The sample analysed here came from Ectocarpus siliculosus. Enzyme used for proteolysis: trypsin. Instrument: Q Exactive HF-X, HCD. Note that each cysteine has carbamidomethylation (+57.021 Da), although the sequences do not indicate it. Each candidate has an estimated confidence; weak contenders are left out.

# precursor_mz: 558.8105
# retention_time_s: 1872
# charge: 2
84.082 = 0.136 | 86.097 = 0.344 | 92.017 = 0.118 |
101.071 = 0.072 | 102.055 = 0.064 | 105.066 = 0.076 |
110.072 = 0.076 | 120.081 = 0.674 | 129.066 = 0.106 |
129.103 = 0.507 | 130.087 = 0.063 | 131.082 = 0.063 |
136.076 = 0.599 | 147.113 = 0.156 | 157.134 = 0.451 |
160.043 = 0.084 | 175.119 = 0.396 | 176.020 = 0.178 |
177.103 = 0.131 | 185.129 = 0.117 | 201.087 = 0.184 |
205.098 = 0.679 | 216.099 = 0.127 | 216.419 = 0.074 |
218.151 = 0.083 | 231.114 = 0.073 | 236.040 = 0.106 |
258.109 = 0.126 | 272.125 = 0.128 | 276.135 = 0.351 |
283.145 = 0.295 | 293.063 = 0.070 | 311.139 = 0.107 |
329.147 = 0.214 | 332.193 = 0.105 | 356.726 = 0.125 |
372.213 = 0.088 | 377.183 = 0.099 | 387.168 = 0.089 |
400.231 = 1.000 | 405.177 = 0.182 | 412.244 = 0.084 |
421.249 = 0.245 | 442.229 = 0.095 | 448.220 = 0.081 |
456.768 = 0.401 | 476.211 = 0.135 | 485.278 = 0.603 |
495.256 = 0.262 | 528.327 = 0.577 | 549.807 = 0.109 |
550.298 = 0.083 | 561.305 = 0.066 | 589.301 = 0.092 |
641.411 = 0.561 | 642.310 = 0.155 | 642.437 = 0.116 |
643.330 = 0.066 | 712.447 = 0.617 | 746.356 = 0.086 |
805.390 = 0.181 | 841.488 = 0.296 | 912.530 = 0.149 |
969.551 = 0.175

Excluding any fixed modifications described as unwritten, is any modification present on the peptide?
No, there is none to report.

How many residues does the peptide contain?
Number of residues: 10.

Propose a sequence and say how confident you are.
1. FGAEALKPQR (confidence 0.99)

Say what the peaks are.
84.082 imm(K-NH3)
86.097 imm(L/I)
101.071 imm(Q)
102.055 imm(E)
120.081 imm(F)
129.066 internal GA
157.134 internal AL-CO
175.119 y1
177.103 a2
185.129 internal AL
201.087 internal AE
205.098 b2
258.109 internal GAE
272.125 internal AEA
276.135 b3
329.147 internal GAEA
356.726 y6 2+
377.183 a4
387.168 b4-H2O
400.231 y3
405.177 b4
412.244 y7-H2O 2+
421.249 y7 2+
448.220 a5
456.768 y8 2+
476.211 b5
485.278 y9 2+
528.327 y4
549.807 precursor-H2O 2+
550.298 precursor-NH3 2+
561.305 a6
589.301 b6
641.411 y5
712.447 y6
841.488 y7
912.530 y8
969.551 y9

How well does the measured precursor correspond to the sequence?
Theoretical m/z 558.8116; mass error -2.1 ppm.